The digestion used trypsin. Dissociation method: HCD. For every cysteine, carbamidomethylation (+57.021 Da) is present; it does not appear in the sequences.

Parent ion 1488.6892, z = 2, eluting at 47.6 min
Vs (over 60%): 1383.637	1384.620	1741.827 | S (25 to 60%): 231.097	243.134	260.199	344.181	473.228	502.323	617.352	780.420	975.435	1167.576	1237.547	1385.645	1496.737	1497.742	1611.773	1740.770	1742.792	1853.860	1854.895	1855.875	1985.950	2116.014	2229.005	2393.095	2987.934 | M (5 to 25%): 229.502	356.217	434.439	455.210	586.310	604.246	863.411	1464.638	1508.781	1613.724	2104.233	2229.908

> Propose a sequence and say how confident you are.
TELELYNEMIEDISENCIYDELIK (99%)

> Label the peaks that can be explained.
b2 (231.097), internal EL (243.134), y2 (260.199), b3 (344.181), internal LEL (356.217), b4-H2O (455.210), b4 (473.228), y4 (502.323), b5 (586.310), y5 (617.352), y6 (780.420), b7 (863.411), b8-NH3 (975.435), y9 (1167.576), y11 (1383.637), y12 (1496.737), y12 iso1 (1497.742), y13 (1611.773), y14 (1740.770), y15 (1853.860)